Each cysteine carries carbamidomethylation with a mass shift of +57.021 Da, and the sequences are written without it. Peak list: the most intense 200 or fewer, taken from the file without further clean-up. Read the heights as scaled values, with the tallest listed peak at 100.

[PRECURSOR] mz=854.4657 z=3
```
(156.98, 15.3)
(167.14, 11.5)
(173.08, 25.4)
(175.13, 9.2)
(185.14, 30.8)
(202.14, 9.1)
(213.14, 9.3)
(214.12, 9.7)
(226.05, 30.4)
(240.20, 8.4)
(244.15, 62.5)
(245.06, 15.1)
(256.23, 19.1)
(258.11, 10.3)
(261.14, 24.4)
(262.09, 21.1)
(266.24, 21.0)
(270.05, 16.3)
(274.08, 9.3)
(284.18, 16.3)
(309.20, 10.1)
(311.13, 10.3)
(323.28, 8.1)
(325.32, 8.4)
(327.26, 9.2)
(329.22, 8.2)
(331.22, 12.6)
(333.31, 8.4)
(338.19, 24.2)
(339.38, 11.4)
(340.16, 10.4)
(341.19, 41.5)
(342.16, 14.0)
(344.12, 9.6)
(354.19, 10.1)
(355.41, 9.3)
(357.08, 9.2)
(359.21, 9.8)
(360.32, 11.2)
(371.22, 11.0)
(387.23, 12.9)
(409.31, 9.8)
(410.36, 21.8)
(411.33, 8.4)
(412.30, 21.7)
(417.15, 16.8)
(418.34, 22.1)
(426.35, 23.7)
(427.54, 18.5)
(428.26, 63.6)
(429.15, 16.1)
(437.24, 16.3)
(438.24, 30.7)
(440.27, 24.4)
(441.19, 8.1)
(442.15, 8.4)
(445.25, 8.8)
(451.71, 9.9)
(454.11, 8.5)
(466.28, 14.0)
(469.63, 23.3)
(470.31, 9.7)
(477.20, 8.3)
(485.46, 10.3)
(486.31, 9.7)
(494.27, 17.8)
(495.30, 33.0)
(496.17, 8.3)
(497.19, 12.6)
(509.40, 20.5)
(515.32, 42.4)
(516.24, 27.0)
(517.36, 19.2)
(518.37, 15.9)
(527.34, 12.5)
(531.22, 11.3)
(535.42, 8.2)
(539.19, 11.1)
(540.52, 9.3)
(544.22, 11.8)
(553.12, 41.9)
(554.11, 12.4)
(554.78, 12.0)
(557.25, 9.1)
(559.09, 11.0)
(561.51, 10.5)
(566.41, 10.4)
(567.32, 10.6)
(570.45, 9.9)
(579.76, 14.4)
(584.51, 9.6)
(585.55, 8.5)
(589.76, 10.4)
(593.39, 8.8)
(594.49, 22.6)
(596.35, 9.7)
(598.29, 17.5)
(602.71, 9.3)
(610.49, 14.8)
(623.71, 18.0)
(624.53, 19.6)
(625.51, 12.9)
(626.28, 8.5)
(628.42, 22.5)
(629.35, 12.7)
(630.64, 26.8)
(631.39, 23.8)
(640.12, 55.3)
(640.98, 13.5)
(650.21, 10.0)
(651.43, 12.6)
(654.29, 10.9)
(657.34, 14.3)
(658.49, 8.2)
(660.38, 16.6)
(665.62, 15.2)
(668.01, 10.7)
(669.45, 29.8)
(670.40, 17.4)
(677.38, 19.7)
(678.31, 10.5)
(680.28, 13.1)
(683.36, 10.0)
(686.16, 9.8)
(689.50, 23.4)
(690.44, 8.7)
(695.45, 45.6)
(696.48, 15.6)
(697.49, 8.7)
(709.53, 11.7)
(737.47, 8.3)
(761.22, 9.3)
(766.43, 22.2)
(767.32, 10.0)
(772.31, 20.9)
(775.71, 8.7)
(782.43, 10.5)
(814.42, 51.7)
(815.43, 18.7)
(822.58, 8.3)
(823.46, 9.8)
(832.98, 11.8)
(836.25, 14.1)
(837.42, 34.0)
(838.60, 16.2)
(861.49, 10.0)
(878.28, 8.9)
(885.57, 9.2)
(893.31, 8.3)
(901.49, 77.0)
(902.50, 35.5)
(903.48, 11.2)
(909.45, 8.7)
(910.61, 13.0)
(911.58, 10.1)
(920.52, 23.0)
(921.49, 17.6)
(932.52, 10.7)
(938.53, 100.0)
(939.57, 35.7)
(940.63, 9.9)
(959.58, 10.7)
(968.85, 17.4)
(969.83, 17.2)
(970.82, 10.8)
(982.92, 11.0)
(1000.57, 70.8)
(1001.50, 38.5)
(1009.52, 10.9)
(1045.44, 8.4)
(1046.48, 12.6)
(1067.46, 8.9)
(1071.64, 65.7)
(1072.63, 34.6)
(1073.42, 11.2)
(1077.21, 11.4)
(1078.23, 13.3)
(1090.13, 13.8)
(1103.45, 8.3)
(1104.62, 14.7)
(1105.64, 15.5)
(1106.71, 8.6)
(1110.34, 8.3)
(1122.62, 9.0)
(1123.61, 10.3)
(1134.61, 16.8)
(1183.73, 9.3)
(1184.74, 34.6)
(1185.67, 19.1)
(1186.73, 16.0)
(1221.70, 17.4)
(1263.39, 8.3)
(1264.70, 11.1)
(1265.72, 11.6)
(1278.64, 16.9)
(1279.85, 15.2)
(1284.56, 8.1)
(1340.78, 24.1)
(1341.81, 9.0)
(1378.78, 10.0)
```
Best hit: TAAPKEAPATPSVGVIAVSGEISPSPK (prob. 99%)
Modified residues: none
Formula: C113H189N29O38
Monoisotopic mass: 2560.3748 Da
Matched intensity: 35%
Bond coverage: 19 of 26
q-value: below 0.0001
Organism: Mus musculus
Measured neutral mass: 2560.375 Da
Order taken from the database: T1-A2, A3-P4, K5-E6, P11-S12, G20-E21, S25-K27
Matched peaks: b2 173.08 | y2 or b3 244.15 | y3 331.22 | b4 341.19 | y4 428.26 | y4 M+1 429.15 | y5 515.32 | b6 598.29 | y6 628.42 | b14 2+ 640.12 | b7 669.45 | b15 2+ 689.50 | b8 766.43 | b8 M+1 767.32 | y8 814.42 | y8 M+1 815.43 | b9 837.42 | b9 M+1 838.60 | y9 901.49 | y9 M+1 902.50 | b10-H2O 920.52 | b10 938.53 | b10 M+1 939.57 | y10 1000.57 | y10 M+1 1001.50 | y11 1071.64 | y11 M+1 1072.63 | b12-H2O 1104.62 | b12 1122.62 | y12 1184.74 | y12 M+1 1185.67 | b13 1221.70 | b14 1278.64 | y14 1340.78 | y14 M+1 1341.81

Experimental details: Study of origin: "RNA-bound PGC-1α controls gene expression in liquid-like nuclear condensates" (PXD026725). Species: Mus musculus. The study asks how the C-terminal domain of the transcriptional coactivator PGC-1α binds RNA and assembles protein complexes in muscle cells. Recombinant His-tagged PGC-1α CTD was used to pull down interacting proteins from C2C12 myotube nuclear extracts, with or without RNase treatment, against no-bait controls; TMT proteomics was also performed. The proteins were cleaved with trypsin. MS2 resolution: low (0.5 m/z tolerance).